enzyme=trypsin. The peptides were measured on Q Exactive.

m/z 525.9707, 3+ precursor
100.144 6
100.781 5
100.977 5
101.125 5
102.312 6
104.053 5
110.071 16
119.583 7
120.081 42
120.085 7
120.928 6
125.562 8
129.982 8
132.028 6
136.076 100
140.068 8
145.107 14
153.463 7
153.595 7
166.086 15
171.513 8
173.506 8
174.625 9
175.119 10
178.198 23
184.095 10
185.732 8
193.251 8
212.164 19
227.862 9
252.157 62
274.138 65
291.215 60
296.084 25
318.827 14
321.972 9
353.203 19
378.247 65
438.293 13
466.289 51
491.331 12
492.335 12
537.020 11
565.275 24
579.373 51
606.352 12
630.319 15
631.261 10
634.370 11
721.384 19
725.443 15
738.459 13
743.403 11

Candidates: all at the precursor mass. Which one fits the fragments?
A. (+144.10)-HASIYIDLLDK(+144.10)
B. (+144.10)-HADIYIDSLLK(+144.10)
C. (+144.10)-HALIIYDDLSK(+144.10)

(C)
How many b and y ions does each candidate match? 2 for A, 2 for B and 8 for C.

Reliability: 99%
Peak annotations: {"imm. Y": 136.076, "y(2)": 378.247, "y(1)": 291.215, "b(3)": 466.289, "b(4)": 579.373, "b(2)": 353.203, "y(5)": 721.384, "imm. H": 110.071, "a(3)": 438.293, "y(4)": 606.352, "y(3)": 491.331}